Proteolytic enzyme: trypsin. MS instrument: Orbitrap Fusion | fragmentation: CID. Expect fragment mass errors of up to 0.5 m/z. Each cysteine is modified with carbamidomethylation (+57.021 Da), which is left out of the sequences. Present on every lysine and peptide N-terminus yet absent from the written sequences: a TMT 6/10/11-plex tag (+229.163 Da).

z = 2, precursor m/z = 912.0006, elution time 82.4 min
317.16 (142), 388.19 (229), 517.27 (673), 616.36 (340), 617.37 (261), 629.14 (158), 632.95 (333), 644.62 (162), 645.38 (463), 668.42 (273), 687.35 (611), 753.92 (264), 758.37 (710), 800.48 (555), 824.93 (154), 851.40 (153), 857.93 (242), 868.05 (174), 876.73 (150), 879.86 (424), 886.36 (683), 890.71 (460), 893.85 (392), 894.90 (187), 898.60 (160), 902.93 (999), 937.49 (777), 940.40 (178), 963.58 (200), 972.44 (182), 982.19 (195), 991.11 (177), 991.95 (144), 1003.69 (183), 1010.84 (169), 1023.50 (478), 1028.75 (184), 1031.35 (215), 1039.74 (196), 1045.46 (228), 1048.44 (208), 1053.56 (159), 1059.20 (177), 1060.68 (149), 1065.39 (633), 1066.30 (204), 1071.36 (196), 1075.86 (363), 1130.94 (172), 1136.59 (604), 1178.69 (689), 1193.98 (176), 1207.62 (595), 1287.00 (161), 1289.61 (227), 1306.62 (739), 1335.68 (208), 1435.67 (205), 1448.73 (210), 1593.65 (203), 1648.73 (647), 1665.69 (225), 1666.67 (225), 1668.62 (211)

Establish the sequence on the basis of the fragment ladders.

Precursor record: m/z 912.0006 | charge 2+ | neutral mass 1821.987 Da.

Reading from the C-terminal end, the y series starts at water plus a proton (19.018):
y ion 616.36: +597.34 = an unassigned stretch
y ion 687.35: +70.99 = A
y ion 800.48: +113.13 = L/I
y ion 937.49: +137.01 = H
y ion 1065.39: +127.90 = Q
y ion 1178.69: +113.30 = L/I
y ion 1306.62: +127.93 = Q
y ion 1435.67: +129.05 = E
Difference between MH+ and the last y ion: 387.32 = a gap that fits A + S, or G + T, after taking off the terminal +229.16 (order open)

Series: b; read from: N-terminus; start: a proton (1.007):
b1 317.16: +316.15 = S with the terminal +229.16
b2 388.19: +71.03 = A
b3 517.27: +129.08 = E
b4 645.38: +128.11 = Q
b5 758.37: +112.99 = L/I
b6 886.36: +127.99 = Q
b7 1023.50: +137.14 = H
b8 1136.59: +113.09 = L/I
b9 1207.62: +71.03 = A
b ion 1335.68: +128.06 = a gap that fits Q, or A + G (order open)
b ion 1448.73: +113.05 = L/I
b ion 1648.73: +200.00 = a gap that fits A + E, or L/I + S, or T + V (order open)
Step from the last b ion to MH+ less water: 156.25 = R

Combined: SAEQLQHLA[128.06 Da]L[200.00 Da]R. These steps give only the mass of each gap. L = Leu or Ile.

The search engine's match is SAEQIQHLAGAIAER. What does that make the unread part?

GA accounts for the 128.06 gap (calc. 128.059).
AE accounts for the 200.00 gap (calc. 200.080).
The peptide's calculated mass is 1821.990 Da.

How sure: 0.99
Interpreted peaks:
317.16: b1
388.19: b2
517.27: b3
616.36: y6
632.95: b10++
645.38: b4
668.42: b11++
687.35: y7
753.92: y14++
758.37: b5
800.48: y8
824.93: b14++
886.36: b6
902.93: precursor-H2O++
937.49: y9
1023.50: b7
1048.44: y10-NH3
1065.39: y10
1066.30: y10 isotope
1136.59: b8
1178.69: y11
1207.62: b9
1289.61: y12-NH3
1306.62: y12
1335.68: b11
1435.67: y13
1448.73: b12
1648.73: b14